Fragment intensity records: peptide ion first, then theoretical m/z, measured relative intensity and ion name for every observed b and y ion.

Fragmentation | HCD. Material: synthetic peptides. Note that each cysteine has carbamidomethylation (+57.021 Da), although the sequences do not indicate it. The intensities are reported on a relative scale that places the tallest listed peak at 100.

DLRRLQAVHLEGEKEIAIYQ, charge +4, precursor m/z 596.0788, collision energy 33
* 147.076 = 100 y1
* 229.118 = 11 b2
* 310.140 = 11 y2
* 363.881 = 4 b9^3
* 444.590 = 4 b11^3
* 476.788 = 5 b8^2
* 506.611 = 6 b13^3
* 545.317 = 26 b9^2
* 549.309 = 12 b14^3
* 590.298 = 7 y10^2
* 592.323 = 36 b15^3
* 601.859 = 9 b10^2
* 630.018 = 22 b16^3
* 653.697 = 59 b17^3
* 666.381 = 19 b11^2
* 691.392 = 21 b18^3
* 694.891 = 7 b12^2
* 759.413 = 27 b13^2
* 823.460 = 13 b14^2
* 887.982 = 9 b15^2
* 944.524 = 9 b16^2
* 980.042 = 6 b17^2

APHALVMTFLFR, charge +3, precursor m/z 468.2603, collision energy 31
* 169.097 = 4 b2
* 175.119 = 28 y1
* 218.139 = 3 y3^2
* 291.674 = 4 y4^2
* 306.156 = 19 b3
* 322.187 = 66 y2
* 377.193 = 15 b4
* 411.221 = 1 b8^2
* 435.271 = 100 y3
* 490.277 = 34 b5
* 582.340 = 93 y4
* 589.346 = 57 b6
* 666.368 = 2 y11^2
* 683.388 = 90 y5
* 720.386 = 15 b7
* 814.428 = 19 y6
* 821.434 = 6 b8
* 968.502 = 2 b9

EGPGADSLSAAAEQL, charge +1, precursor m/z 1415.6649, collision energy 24
* 260.160 = 4 y2
* 341.146 = 9 b4
* 389.203 = 3 y3
* 412.183 = 4 b5
* 460.240 = 3 y4
* 527.210 = 6 b6
* 531.277 = 7 y5
* 602.314 = 11 y6
* 614.242 = 4 b7
* 689.346 = 38 y7
* 727.326 = 37 b8
* 802.430 = 10 y8
* 814.358 = 31 b9
* 885.395 = 51 b10
* 889.463 = 21 y9
* 956.432 = 88 b11
* 1004.490 = 7 y10
* 1027.469 = 79 b12
* 1075.527 = 2 y11
* 1132.548 = 2 y12
* 1156.512 = 100 b13
* 1229.601 = 55 y13
* 1284.570 = 93 b14
* 1286.622 = 5 y14

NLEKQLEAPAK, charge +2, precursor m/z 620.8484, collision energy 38
* 147.113 = 40 y1
* 218.150 = 23 y2
* 228.134 = 45 b2
* 258.145 = 8 y5^2
* 315.203 = 100 y3
* 357.177 = 23 b3
* 386.240 = 53 y4
* 428.232 = 2 b7^2
* 442.764 = 8 y8^2
* 485.272 = 3 b4
* 507.285 = 5 y9^2
* 512.277 = 3 b9^2
* 515.282 = 17 y5
* 563.827 = 4 y10^2
* 613.330 = 11 b5
* 628.366 = 27 y6
* 726.414 = 6 b6
* 756.425 = 23 y7
* 855.457 = 5 b7
* 884.520 = 26 y8
* 926.494 = 8 b8
* 1013.563 = 23 y9
* 1023.547 = 2 b9
* 1126.647 = 1 y10

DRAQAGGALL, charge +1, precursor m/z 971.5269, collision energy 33
* 245.186 = 3 y2
* 272.135 = 12 b2
* 343.172 = 15 b3
* 430.266 = 1 y5
* 471.231 = 8 b4
* 501.303 = 4 y6
* 542.268 = 4 b5
* 599.290 = 5 b6
* 629.362 = 2 y7
* 656.311 = 4 b7
* 700.399 = 2 y8
* 727.348 = 7 b8
* 840.432 = 13 b9
* 856.500 = 100 y9

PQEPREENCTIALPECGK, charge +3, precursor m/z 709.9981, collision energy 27
* 147.113 = 9 y1
* 226.119 = 21 b2
* 355.161 = 22 b3
* 364.165 = 15 y3
* 570.741 = 22 b9^2
* 590.260 = 100 y5
* 621.264 = 44 b10^2
* 677.806 = 27 b11^2
* 703.344 = 43 y6
* 713.325 = 55 b12^2
* 769.867 = 18 b13^2
* 774.381 = 71 y7
* 951.938 = 46 y16^2
* 988.513 = 10 y9
* 1015.967 = 9 y17^2

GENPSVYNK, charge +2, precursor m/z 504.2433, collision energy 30
* 147.113 = 6 y1
* 187.071 = 46 b2
* 261.156 = 14 y2
* 301.114 = 14 b3
* 354.190 = 39 y6^2
* 411.211 = 16 y7^2
* 424.219 = 25 y3
* 485.199 = 1 b5
* 523.287 = 11 y4
* 610.320 = 19 y5
* 707.372 = 100 y6
* 747.331 = 9 b7
* 821.415 = 34 y7

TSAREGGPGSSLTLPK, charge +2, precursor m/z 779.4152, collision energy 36
* 147.113 = 24 y1
* 189.087 = 4 b2
* 244.166 = 100 y2
* 357.250 = 9 y3
* 407.196 = 5 b9^2
* 416.225 = 4 b4
* 450.712 = 2 b10^2
* 458.297 = 3 y4
* 494.228 = 5 b11^2
* 545.268 = 4 b5
* 601.294 = 10 b13^2
* 602.289 = 2 b6
* 657.836 = 1 b14^2
* 659.311 = 8 b7
* 813.385 = 7 b9
* 900.417 = 9 b10
* 987.449 = 19 b11
* 1100.533 = 9 b12
* 1201.581 = 26 b13
* 1314.665 = 25 b14

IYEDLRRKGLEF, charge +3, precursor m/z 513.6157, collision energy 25
* 166.086 = 6 y1
* 277.155 = 5 b2
* 295.129 = 1 y2
* 406.197 = 1 b3
* 453.269 = 1 y7^2
* 473.759 = 1 b7^2
* 509.811 = 23 y8^2
* 521.224 = 2 b4
* 537.806 = 1 b8^2
* 566.317 = 1 b9^2
* 567.325 = 4 y9^2
* 593.329 = 1 y5
* 622.859 = 5 b10^2
* 631.846 = 54 y10^2
* 687.380 = 19 b11^2
* 713.378 = 100 y11^2
* 749.430 = 1 y6

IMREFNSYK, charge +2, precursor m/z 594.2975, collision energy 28
* 147.113 = 73 y1
* 310.176 = 58 y2
* 396.197 = 8 b6^2
* 397.208 = 26 y3
* 401.233 = 9 b3
* 439.713 = 15 b7^2
* 530.276 = 10 b4
* 537.755 = 11 y8^2
* 677.344 = 14 b5
* 791.387 = 35 b6
* 878.419 = 100 b7
* 943.463 = 9 y7
* 1041.482 = 88 b8